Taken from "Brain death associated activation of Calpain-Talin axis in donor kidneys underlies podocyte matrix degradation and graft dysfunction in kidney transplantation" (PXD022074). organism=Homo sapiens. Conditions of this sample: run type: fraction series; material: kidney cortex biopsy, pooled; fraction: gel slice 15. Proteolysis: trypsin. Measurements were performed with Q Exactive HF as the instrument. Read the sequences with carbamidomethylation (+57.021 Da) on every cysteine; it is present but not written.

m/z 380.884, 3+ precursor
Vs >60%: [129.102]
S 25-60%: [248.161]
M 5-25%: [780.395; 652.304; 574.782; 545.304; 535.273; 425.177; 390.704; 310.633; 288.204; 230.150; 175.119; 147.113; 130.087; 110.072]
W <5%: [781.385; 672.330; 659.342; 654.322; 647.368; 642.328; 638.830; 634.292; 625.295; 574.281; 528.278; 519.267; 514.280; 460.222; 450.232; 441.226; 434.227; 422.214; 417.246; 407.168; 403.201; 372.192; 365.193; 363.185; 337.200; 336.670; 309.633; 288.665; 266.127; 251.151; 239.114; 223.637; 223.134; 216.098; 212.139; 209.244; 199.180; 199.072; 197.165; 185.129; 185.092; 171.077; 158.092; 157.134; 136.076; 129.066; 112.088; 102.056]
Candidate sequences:
  IKGGIHTADTK: 99%
Modified residues: none
Calculated monoisotopic mass: 1139.6299 Da
Matched intensity: 57%
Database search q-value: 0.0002
Protein match: RNA 3'-terminal phosphate cyclase (RTCA, O00442)
Species: Homo sapiens
Precursor neutral mass: 1139.630 Da
Marked peaks:
147.113 y(1)
248.161 y(2)
363.185 y(3)
434.227 y(4)
535.273 y(5)
672.330 y(6)
336.670 y(6)++
450.232 y(9)++
514.280 y(10)++
129.102 y(1)-H2O
130.087 y(1)-NH3
230.150 y(2)-H2O
654.322 y(6)-H2O
441.226 y(9)-H2O++
365.193 internal GGIH
425.177 internal HTAD
110.072 immonium H